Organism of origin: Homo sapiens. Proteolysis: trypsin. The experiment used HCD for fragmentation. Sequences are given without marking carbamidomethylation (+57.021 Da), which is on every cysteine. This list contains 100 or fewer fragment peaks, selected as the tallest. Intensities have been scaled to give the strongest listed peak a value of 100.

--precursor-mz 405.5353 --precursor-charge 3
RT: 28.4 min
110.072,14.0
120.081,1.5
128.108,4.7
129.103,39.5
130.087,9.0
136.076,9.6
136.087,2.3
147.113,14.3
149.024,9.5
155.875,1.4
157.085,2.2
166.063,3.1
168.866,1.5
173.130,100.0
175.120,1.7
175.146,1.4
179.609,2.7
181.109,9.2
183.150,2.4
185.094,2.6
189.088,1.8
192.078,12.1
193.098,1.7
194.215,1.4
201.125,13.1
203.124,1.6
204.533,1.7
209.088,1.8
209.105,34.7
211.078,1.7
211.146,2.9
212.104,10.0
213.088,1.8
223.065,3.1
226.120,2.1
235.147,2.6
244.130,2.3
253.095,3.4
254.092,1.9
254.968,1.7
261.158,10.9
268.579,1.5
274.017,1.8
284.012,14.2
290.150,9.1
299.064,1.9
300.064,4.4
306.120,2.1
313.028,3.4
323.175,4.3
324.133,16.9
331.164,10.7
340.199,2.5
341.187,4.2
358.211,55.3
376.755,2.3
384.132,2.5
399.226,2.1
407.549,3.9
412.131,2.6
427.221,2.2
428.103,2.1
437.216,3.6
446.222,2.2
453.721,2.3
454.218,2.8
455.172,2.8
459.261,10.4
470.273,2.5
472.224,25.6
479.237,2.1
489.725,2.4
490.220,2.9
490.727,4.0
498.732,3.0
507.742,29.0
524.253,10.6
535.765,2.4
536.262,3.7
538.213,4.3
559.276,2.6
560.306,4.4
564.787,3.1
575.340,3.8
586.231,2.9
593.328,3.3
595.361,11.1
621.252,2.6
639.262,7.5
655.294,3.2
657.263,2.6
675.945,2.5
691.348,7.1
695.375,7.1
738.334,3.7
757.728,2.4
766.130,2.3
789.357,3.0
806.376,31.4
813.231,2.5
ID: SIAHN(deam)MTTPNK
Probability correct: 99%
Mods: deamidation on N5
Molecular formula: C50H83N15O18S
Calculated mass: 1213.5761 Da
Matched intensity: 66%
Bond coverage: 9 of 10
Precursor neutral mass: 1213.584 Da
Fragment matches:
| m/z | ion |
|---|---|
| 147.113 | y1 |
| 261.158 | y2 |
| 358.211 | y3 |
| 179.609 | y3++ |
| 459.261 | y4 |
| 560.306 | y5 |
| 691.348 | y6 |
| 806.376 | y7 |
| 472.224 | y8++ |
| 507.742 | y9++ |
| 201.125 | b2 |
| 524.253 | b5 |
| 655.294 | b6 |
| 129.103 | y1-H2O |
| 130.087 | y1-NH3 |
| 244.130 | y2-NH3 |
| 340.199 | y3-H2O |
| 341.187 | y3-NH3 |
| 789.357 | y7-NH3 |
| 498.732 | y9-H2O++ |
| 738.334 | b7-H2O |
| 173.130 | a2 |
| 181.109 | internal-AH-CO |
| 209.105 | internal-AH |
| 212.104 | internal-PN |
| 253.095 | internal-HN(deam) |
| 324.133 | internal-AHN(deam) |
| 437.216 | internal-IAHN(deam) |
| 455.172 | internal-AHN(deam)M |
| 110.072 | Imm-H |